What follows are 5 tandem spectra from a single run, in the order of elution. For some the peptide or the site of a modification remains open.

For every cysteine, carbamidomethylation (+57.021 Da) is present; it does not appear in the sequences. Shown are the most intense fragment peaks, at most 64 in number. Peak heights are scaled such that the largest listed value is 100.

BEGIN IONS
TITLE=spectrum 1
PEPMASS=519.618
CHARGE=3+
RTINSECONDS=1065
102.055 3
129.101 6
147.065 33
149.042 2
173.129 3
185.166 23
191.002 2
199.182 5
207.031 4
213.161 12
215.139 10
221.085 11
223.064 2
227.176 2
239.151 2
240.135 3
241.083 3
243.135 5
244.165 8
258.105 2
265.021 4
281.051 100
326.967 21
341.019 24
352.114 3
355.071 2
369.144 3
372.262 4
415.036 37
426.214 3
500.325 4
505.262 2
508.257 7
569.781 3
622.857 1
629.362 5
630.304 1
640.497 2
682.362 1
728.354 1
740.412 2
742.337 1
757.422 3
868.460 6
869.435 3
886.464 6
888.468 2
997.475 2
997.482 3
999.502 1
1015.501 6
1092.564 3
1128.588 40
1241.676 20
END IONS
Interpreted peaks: no assignments
Best hit: unassigned

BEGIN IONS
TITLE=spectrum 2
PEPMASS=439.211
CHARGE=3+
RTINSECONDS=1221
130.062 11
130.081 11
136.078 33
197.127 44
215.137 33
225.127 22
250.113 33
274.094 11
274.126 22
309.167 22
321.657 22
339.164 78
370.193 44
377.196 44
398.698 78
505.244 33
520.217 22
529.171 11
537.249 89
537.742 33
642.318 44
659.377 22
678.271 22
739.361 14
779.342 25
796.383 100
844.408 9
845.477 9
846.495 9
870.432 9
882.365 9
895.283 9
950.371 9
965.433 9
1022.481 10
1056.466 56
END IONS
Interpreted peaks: no assignments
Best hit: none found

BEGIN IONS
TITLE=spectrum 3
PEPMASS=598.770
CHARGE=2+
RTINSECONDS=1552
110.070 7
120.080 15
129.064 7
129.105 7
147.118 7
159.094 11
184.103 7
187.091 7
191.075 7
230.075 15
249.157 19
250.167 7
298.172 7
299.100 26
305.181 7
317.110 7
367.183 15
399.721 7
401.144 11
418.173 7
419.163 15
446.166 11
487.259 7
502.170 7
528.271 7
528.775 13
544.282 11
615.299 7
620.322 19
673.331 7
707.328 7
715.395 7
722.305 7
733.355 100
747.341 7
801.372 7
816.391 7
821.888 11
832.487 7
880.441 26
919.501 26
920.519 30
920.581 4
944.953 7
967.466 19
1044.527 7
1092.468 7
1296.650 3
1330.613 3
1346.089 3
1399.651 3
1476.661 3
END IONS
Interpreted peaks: {"imm F": 120.080, "b2": 230.075, "b3-H2O": 299.100, "b3": 317.110, "y6++": 367.183, "b4-H2O": 446.166, "y6": 733.355, "y7": 880.441, "y8": 967.466}
Best hit: DNSFPNEAFR
Estimated confidence: tentative
Other possibilities: -

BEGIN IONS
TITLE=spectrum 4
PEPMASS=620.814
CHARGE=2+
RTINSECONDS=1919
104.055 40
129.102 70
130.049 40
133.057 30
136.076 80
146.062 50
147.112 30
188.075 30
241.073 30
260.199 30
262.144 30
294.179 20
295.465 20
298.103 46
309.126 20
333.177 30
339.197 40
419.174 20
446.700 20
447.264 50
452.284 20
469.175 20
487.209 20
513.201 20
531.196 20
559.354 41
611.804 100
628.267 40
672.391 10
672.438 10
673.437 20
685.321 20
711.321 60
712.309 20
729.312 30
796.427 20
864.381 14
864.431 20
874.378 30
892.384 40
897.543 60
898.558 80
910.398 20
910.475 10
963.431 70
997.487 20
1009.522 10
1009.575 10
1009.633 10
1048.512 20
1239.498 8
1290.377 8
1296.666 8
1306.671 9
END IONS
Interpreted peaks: no assignments
Best hit: unassigned

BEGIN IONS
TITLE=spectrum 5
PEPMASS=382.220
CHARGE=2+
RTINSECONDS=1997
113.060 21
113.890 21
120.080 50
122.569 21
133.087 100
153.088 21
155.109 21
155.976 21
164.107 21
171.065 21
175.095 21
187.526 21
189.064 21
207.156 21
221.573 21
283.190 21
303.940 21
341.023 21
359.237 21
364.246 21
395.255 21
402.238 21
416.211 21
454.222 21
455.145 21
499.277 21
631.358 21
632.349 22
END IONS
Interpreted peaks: no assignments
Best hit: none found

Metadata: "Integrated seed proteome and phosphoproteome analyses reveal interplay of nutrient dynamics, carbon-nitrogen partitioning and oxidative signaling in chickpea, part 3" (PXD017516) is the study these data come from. Taxon: Cicer arietinum. Conditions of this sample: material: seed; extract: TiO2 phosphopeptide enrichment. The proteins had been digested by trypsin. The mass spectrometer was TripleTOF 6600.